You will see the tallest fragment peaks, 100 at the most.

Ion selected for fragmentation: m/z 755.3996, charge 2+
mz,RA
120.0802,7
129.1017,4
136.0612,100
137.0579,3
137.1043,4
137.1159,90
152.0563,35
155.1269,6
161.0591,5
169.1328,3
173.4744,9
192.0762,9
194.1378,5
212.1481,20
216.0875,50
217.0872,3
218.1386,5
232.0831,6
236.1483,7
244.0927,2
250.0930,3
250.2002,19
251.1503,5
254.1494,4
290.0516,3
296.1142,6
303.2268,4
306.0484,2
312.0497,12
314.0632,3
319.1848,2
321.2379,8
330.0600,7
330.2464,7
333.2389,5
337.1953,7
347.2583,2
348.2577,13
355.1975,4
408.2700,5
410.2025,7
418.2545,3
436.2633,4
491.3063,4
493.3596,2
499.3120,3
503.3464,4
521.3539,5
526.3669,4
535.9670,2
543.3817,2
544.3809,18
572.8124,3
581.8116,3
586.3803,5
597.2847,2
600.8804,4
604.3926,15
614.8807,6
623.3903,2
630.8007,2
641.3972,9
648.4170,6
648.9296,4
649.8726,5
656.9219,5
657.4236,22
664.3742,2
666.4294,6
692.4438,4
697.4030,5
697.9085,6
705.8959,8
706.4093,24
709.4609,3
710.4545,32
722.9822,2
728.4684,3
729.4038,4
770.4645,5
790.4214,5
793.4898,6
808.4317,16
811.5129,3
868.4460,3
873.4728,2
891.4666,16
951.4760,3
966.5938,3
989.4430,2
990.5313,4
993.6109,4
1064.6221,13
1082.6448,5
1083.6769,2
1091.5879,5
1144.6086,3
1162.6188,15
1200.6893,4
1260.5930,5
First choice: LK(+8)ATVT(ph)PS(ph)PVK(+8)GK(+8), secure
Modified residues: a heavy SILAC label on K2, phosphorylation on T6, phosphorylation on S8, a heavy SILAC label on K11 and a heavy SILAC label on K13 | Elemental formula: C42[13C]18H110N10[15N]6O23P2 | Mass error: +1.0 ppm | From protein: Nuclear ubiquitous casein and cyclin-dependent kinase substrate 1 (NUCKS1, Q9H1E3) | Organism: Homo sapiens | Precursor neutral mass: 1508.785 Da | Order taken from the database: L1-K2, T4-V5, P7-S8, P9-V10
Fragment matches: y1 at 155.1269; y2 at 212.1481; y3 at 348.2577; y5 at 544.3809; y7 at 808.4317; y8 at 989.4430; y11 at 1260.5930; y11 2+ at 630.8007; b2 at 250.2002; b3 at 321.2379; b5 at 521.3539; y1-H2O at 137.1159; y2-H2O at 194.1378; y3-H2O at 330.2464; y7-H3PO4 at 710.4545; y7-H2O at 790.4214; y8-H3PO4 at 891.4666; y9-H3PO4 at 990.5313; y10-H3PO4 at 1091.5879; y11-H3PO4 at 1162.6188; y11-H3PO4 2+ at 581.8116; y12-H3PO4 2+ at 649.8726; b3-H2O at 303.2268; b5-H2O at 503.3464; b6-H3PO4 at 604.3926; b8-H3PO4 at 868.4460; a5 at 493.3596; precursor-H3PO4 2+ at 706.4093; int PVK(+8) at 333.2389; int K(+8)ATV at 408.2700; int PS(ph)PVK(+8) at 597.2847

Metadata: The sample was obtained from Homo sapiens. Data were collected on Orbitrap Fusion.